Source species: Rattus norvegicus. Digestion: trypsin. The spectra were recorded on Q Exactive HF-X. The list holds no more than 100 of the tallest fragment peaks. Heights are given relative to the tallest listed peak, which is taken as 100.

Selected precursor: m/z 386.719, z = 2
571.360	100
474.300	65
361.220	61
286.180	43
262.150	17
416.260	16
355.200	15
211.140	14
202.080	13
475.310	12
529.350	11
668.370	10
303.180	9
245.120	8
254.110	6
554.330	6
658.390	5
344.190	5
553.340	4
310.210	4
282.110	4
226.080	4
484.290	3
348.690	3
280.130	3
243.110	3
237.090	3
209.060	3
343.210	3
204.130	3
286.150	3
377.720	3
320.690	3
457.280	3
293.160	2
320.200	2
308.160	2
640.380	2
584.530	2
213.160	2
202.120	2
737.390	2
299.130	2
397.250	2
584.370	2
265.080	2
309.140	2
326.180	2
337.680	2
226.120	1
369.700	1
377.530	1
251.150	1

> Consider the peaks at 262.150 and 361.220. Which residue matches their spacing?
For a gap of 99.070, the match is valine (V), with residue mass 99.068.

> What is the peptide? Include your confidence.
NSPLVSR
Conf.: confident, 99%

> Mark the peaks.
202.080: b2 | 213.160: internal LV | 245.120: y2-NH3 | 262.150: y2 | 282.110: b3-NH3 | 286.180: y5++ | 299.130: b3 | 310.210: internal PLV | 320.690: y6-H2O++ | 343.210: y3-H2O | 344.190: y3-NH3 | 361.220: y3 | 377.720: parent-H2O++ | 457.280: y4-NH3 | 474.300: y4 | 553.340: y5-H2O | 554.330: y5-NH3 | 571.360: y5 | 640.380: y6-H2O | 658.390: y6

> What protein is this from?
Malate dehydrogenase, mitochondrial (Mdh2, P04636), residues 46 to 52 (shared; other genes: 1).

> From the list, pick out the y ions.
y2, y3, y4, y5 and y6.

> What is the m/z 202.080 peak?
Peak at m/z 202.080, assigned b2: the first 2 residues (NS), charge 1+.

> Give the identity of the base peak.
At m/z 571.360: y5, corresponding to the last 5 residues (PLVSR), charge 1+.